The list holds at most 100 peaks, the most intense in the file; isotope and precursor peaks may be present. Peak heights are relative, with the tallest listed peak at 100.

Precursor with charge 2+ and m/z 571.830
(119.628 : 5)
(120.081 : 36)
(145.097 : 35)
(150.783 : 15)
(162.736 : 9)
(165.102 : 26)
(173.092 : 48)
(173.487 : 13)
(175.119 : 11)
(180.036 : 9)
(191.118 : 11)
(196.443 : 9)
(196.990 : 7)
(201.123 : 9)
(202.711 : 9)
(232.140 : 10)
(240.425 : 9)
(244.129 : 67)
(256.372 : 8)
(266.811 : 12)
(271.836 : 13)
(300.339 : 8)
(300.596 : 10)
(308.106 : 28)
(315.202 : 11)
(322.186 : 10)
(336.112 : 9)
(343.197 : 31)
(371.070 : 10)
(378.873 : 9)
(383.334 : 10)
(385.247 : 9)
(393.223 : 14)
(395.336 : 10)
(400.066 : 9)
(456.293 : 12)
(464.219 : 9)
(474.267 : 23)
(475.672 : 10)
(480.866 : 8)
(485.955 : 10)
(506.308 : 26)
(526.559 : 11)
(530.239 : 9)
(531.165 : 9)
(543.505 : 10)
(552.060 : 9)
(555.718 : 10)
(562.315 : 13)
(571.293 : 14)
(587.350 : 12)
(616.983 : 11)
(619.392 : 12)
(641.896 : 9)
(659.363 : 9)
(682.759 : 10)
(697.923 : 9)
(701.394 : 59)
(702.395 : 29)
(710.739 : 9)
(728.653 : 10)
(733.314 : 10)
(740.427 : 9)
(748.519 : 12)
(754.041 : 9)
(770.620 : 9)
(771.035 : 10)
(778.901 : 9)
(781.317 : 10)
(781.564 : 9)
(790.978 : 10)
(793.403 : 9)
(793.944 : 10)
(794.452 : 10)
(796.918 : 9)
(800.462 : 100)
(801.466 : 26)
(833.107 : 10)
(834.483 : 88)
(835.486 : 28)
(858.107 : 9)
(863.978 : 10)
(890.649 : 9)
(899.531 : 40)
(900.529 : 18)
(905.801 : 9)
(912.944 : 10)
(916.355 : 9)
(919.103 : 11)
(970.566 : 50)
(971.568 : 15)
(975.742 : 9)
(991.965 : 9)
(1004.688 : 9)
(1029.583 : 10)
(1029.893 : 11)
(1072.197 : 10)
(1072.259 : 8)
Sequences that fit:
1. TAAVVNLLEGR (99%)
PTMs: none
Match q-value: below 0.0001
Protein: Arginine deiminase (CHLRE_08g360350v5, A0A2K3DGF0)
Residues: 36-46
Species: Chlamydomonas reinhardtii
Order not shown by the fragments: T1-A2, L8-E9
Peak labels: 800.462: y7+, 244.129: b3+, 701.394: y6+, 970.566: y9+, 173.092: b2+, 899.531: y8+, 145.097: a2+, 343.197: b4+, 702.395: y6+ iso1, 801.466: y7+ iso1, 474.267: y4+, 900.529: y8+ iso1, 971.568: y9+ iso1, 587.350: y5+, 315.202: a4+, 175.119: y1+, 232.140: y2+

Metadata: Origin (species): Chlamydomonas reinhardtii. The sample: material: soluble secretome of mating gametes; extract: SDS-PAGE gel slice, tryptic digest. Peptides were generated by digestion with trypsin. Instrument for these spectra: Orbitrap Fusion.